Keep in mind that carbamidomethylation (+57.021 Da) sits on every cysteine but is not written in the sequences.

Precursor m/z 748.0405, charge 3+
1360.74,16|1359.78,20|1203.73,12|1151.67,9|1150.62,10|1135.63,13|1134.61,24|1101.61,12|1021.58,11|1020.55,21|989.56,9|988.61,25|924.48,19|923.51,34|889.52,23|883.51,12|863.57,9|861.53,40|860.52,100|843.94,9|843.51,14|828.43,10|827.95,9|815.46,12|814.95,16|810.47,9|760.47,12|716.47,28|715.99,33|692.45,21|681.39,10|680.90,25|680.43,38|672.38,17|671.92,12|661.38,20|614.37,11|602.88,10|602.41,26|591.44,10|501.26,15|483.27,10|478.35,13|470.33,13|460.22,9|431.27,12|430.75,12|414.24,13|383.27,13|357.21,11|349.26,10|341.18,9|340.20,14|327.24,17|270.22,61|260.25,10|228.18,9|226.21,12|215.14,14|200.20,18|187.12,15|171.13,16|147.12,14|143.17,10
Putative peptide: GIVLSSGPGDPQNCPATIETTK (firm, 99%)
Theoretical neutral mass: 2241.0947 Da
Backbone bonds with an ion: 14 of 21
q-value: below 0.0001
Order taken from the database: G1-I2, S6-G7, P8-D10, P11-Q12, P15-A16
What each peak is:
* 860.52 = y8
* 270.22 = b3
* 861.53 = y8 isotope
* 680.43 = y12++
* 1134.61 = y10
* 1020.55 = y9
* 692.45 = y6
* 1359.78 = y12
* 171.13 = b2
* 1360.74 = y12 isotope
* 814.95 = y15++
* 147.12 = y1
* 843.51 = y16++ or y8-NH3
* 383.27 = b4
* 478.35 = y4
* 1135.63 = y10 isotope
* 470.33 = b5
* 883.51 = b10
* 430.75 = y8++
* 614.37 = b7
* 1021.58 = y9 isotope
* 349.26 = y3
* 143.17 = a2
* 591.44 = y5
* 602.88 = b13-H2O++

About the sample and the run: The sample was sourced from Nitrosopumilus maritimus SCM1. Experimental condition: strain: SCM1; material: whole cells; medium: trace metal clean medium with 1 mM ammonia. For digestion, trypsin was used. For these measurements the instrument was Orbitrap Fusion. Fragment masses are of low resolution, good to about 0.5 m/z.